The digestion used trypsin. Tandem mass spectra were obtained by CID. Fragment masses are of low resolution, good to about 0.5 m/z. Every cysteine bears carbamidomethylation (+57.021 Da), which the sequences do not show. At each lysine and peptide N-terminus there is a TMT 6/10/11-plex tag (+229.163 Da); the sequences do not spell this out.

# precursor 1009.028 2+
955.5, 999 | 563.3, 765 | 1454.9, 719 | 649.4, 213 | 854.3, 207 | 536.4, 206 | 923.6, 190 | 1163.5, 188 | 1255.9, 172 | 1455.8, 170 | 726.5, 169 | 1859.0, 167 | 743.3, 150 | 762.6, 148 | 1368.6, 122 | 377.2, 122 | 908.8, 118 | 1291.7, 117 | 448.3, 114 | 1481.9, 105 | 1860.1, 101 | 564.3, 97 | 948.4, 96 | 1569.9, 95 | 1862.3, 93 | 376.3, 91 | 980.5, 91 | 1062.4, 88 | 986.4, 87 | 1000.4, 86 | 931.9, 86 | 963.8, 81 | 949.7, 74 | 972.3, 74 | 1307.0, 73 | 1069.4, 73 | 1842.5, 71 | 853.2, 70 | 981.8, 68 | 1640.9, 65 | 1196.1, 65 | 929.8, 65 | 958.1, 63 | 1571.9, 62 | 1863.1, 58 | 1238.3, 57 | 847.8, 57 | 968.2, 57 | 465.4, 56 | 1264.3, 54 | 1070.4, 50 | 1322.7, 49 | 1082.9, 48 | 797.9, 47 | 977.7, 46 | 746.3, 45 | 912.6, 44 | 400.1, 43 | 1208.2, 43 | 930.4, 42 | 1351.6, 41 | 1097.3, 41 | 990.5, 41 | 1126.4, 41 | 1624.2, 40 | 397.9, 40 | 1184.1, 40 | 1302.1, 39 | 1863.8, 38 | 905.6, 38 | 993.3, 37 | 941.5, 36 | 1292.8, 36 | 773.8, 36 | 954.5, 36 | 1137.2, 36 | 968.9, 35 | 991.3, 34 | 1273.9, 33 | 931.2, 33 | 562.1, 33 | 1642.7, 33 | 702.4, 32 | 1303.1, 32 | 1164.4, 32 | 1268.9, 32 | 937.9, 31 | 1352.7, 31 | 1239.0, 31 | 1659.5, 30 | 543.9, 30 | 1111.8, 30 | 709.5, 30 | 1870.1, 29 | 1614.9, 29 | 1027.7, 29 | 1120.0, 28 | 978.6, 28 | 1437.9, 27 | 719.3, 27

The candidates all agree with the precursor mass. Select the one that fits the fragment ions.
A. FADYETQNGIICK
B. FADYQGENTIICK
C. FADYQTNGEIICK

Answer: C (FADYQTNGEIICK).

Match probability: 99%
Explained peaks:
| m/z | ion |
|---|---|
| 376.3 | y1 |
| 536.4 | y2 |
| 649.4 | y3 |
| 762.6 | y4 |
| 948.4 | y6 |
| 1062.4 | y7 |
| 1163.5 | y8 |
| 1291.7 | y9 |
| 1454.9 | y10 |
| 1569.9 | y11 |
| 1640.9 | y12 |
| 377.2 | b1 |
| 448.3 | b2 |
| 563.3 | b3 |
| 726.5 | b4 |
| 854.3 | b5 |
| 955.5 | b6 |
| 1126.4 | b8 |
| 1368.6 | b10 |
| 1481.9 | b11 |
| 1351.6 | b10-NH3 |
| 564.3 | b3 isotope |
| 1164.4 | y8 isotope |
| 1292.8 | y9 isotope |
| 1352.7 | b10-NH3 isotope |
| 1455.8 | y10 isotope |